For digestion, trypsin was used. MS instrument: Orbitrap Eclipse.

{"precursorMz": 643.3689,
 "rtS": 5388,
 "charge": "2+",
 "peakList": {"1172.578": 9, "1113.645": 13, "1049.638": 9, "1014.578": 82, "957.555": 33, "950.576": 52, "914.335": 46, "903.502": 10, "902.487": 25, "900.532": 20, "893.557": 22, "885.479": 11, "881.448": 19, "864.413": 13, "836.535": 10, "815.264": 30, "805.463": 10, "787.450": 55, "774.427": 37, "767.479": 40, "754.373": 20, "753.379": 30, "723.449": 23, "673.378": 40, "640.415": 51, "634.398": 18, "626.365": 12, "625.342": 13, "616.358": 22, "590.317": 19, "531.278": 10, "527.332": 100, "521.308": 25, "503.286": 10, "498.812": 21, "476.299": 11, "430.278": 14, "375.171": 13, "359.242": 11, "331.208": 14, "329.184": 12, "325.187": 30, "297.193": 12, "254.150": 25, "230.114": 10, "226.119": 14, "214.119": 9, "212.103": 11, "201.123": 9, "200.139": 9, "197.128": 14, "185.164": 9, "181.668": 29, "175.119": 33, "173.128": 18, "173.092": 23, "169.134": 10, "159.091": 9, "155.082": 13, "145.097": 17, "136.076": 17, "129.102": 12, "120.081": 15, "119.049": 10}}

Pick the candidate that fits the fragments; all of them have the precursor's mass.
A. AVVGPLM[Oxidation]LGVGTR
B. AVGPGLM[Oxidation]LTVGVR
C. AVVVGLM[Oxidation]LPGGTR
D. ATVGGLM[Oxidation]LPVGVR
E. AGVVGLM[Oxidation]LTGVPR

It is D, ATVGGLM[Oxidation]LPVGVR.

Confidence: 0.99
Ion assignments: 175.119 -> y(1), 331.208 -> y(3), 430.278 -> y(4), 527.332 -> y(5), 640.415 -> y(6), 787.450 -> y(7), 900.532 -> y(8), 957.555 -> y(9), 1014.578 -> y(10), 1113.645 -> y(11), 173.092 -> b(2), 329.184 -> b(4), 723.449 -> y(7)-CH4SO, 836.535 -> y(8)-CH4SO, 893.557 -> y(9)-CH4SO, 950.576 -> y(10)-CH4SO, 155.082 -> b(2)-H2O, 254.150 -> b(3)-H2O, 145.097 -> a(2), 214.119 -> int. VGG, 375.171 -> int. GGLM[Oxidation]
Likely co-fragmented peptide: DDGMHGSDVIQTGWALAR, charge 3, m/z 643.64; its peaks: 359.242 -> y(3), 616.358 -> y(5), 673.378 -> y(6), 774.427 -> y(7), 815.264 -> b(8), 902.487 -> y(8), 914.335 -> b(9)